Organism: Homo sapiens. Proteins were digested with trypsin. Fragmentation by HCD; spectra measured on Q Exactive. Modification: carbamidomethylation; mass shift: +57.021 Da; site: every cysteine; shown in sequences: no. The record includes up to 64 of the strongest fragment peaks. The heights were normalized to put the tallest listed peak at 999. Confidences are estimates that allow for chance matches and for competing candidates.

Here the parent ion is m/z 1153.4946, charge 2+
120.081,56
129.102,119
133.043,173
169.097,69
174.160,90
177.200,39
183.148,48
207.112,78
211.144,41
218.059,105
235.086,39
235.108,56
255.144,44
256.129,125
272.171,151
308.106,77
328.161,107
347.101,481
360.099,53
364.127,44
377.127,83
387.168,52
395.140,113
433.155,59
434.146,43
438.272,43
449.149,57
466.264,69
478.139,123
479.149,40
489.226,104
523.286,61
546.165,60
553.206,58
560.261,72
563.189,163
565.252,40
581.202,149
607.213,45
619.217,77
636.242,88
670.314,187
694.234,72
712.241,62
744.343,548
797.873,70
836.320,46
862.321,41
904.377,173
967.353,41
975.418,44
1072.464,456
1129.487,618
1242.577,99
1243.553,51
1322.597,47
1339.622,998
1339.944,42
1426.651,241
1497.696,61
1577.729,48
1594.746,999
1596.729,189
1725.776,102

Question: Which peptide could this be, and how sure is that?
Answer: SFCGEMPASPLGPACPSAGCPR
Chance of being right: 0.99

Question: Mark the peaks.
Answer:
y(16)	1594.746
y(13)	1339.622
y(11)	1129.487
y(7)	744.343
int(CGE)	347.101
y(10)	1072.464
y(14)	1426.651
y(13)²⁺	670.314
immonium C(cam)	133.043
y(8)	904.377
b(5)-H2O	563.189
y(2)	272.171
b(5)	581.202
int(PAS)	256.129
int(CGEM)	478.139
b(3)	395.140
int(CG)	218.059
y(4)	489.226
y(17)	1725.776
y(12)	1242.577
b(3)-H2O	377.127
a(2)	207.112
int(FC)	308.106
y(5)	560.261
b(6)-H2O	694.234
y(16)²⁺	797.873
int(PASPL)	466.264
int(PA)	169.097
b(6)	712.241
int(PASPLG)	523.286
y(15)	1497.696
a(5)	553.206
b(2)	235.108
immonium F	120.081
int(MPAS)	387.168
int(PL-CO)	183.148
y(16)-NH3	1577.729
y(13)-NH3	1322.597
y(2)-NH3	255.144
y(9)	975.418
b(4)-H2O	434.146
b(9)	967.353
int(PL)	211.144
b(8)-H2O	862.321
y(11)²⁺	565.252

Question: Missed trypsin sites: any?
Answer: No missed sites.

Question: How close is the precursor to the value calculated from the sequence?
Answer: Compared with the calculated m/z (1153.4947), the error amounts to -0.1 ppm.

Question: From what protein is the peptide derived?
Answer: Solute carrier family 15 member 3 (SLC15A3, Q8IY34), residues 129 to 150.

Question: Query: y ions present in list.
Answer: y2, y4, y5, y7, y8, y9, y10, y11, y12, y13, y14, y15, y16 and y17.